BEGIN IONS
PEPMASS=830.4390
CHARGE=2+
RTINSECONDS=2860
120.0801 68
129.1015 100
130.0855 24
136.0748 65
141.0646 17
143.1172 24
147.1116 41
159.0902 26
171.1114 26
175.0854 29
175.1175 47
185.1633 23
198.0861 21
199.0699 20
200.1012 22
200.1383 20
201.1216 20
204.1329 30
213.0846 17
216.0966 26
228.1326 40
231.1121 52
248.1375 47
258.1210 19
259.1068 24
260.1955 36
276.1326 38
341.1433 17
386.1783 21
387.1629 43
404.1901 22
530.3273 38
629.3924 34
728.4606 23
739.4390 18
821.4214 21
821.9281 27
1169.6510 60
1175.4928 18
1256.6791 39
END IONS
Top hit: QFQSPDQTVVNGVLK (99%)
Modifications: none; Formula: C73H118N20O24; Precursor mass error: +0.4 ppm; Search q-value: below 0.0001; Neutral mass: 1658.863 Da; Residues the ladder does not order: Q1-F2, P5-T8, N11-V13
Annotated peaks:
  147.1116 y1
  260.1955 y2
  530.3273 y5
  629.3924 y6
  728.4606 y7
  1169.6510 y11
  1256.6791 y12
  276.1326 b2
  404.1901 b3
  129.1015 y1-H2O
  130.0855 y1-NH3
  258.1210 b2-H2O
  259.1068 b2-NH3
  386.1783 b3-H2O
  387.1629 b3-NH3
  248.1375 a2
  821.4214 precursor-H2O 2+
  821.9281 precursor-NH3 2+
  198.0861 int(QS-H2O)
  201.1216 int(TV)
  213.0846 int(PD)
  216.0966 int(QS)
  341.1433 int(PDQ)
  120.0801 immonium F

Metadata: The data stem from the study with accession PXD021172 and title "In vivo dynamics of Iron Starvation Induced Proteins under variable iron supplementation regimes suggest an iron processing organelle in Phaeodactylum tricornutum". Origin (species): Phaeodactylum tricornutum. Conditions of this sample: material: cells. Digestion was done with trypsin. Spectra were acquired on Q Exactive Plus.